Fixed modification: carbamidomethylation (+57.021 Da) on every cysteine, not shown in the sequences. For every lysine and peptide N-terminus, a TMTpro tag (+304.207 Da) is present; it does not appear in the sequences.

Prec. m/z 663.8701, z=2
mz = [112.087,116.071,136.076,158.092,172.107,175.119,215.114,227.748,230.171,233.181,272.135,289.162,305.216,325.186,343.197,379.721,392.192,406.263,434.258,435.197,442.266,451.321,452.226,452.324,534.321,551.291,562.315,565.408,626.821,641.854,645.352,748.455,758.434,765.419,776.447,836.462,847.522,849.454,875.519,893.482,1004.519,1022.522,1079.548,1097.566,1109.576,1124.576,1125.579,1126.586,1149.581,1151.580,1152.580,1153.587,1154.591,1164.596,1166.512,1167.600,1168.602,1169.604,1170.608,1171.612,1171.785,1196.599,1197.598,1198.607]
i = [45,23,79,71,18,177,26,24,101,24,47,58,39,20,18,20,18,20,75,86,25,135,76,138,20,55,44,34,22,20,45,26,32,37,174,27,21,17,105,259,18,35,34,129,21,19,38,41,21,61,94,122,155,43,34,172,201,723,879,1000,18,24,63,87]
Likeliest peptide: EGATLVYGGR
Certainty: 0.99
PTMs: only the fixed ones | Formula: C52[13C]7H96N14[15N]2O18 | Calculated mass: 1325.7264 Da | Mass error: -0.6 ppm | Bond coverage: 7 of 9 | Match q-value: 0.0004 | Species: Homo sapiens | Observed mass: 1325.726 Da
Ion assignments: y9+ = 893.48 | y1+ = 175.12 | b5+ = 776.45 | b6+ = 875.52 | y4-NH3+ = 435.20 | imm(Y) = 136.08 | y4+ = 452.23 | b1+ = 434.26 | y1-NH3+ = 158.09 | y3+ = 289.16 | y5+ = 551.29 | y3-NH3+ = 272.14 | imm(R-NH3) = 112.09 | b4-H2O+ = 645.35 | b3+ = 562.32 | intact tag = 305.22 | y7+ = 765.42 | b5-H2O+ = 758.43 | y8+ = 836.46 | a5+ = 748.46 | y2-NH3+ = 215.11 | a6+ = 847.52 | a1+ = 406.26 | a3+ = 534.32 | internal GATL = 343.20

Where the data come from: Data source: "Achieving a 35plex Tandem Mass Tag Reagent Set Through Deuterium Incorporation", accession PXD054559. The sample was taken from Homo sapiens. The proteins underwent trypsin digestion. Fragmentation was done with HCD.